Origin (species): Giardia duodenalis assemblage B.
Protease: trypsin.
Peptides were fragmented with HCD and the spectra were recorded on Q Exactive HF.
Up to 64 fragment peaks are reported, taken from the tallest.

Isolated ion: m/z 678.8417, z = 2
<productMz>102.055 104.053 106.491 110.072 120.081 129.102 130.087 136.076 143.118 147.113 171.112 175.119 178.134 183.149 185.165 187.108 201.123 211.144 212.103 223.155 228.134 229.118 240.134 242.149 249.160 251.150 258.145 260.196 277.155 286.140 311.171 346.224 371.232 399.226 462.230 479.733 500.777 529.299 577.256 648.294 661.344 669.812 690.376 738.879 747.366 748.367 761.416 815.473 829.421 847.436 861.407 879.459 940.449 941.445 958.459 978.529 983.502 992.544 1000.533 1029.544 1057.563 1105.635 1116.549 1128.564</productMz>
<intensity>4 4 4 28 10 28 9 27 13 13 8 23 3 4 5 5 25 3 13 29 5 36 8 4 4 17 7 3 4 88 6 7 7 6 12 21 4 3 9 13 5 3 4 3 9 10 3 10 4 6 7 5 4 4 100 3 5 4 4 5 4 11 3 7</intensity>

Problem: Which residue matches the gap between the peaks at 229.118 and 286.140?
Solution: The residue matching the gap of 57.022 is glycine (G), residue mass 57.021.

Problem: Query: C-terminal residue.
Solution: Arginine, symbol R.

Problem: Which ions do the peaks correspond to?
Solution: internal LG-CO = 143.118, internal LG = 171.112, y1 = 175.119, internal LP-CO = 183.149, a2 = 201.123, internal LP = 211.144, internal PN = 212.103, b2 = 229.118, a3 = 258.145, b3 = 286.140, internal PNV = 311.171, a4 = 371.232, b4 = 399.226, y4 = 462.230, y9^2 = 479.733, y5 = 577.256, y6 = 648.294, y7 = 747.366, y8 = 861.407, y9-H2O = 940.449, y9-H2O isotope = 941.445, y9 = 958.459, y11 = 1128.564

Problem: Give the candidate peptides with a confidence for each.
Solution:
1. DLGLPNVADATDR, 0.99

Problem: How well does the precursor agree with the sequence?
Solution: The calculated m/z is 678.8413, so the error is +0.5 ppm.

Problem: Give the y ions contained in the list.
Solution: y1, y4, y5, y6, y7, y8, y9 and y11.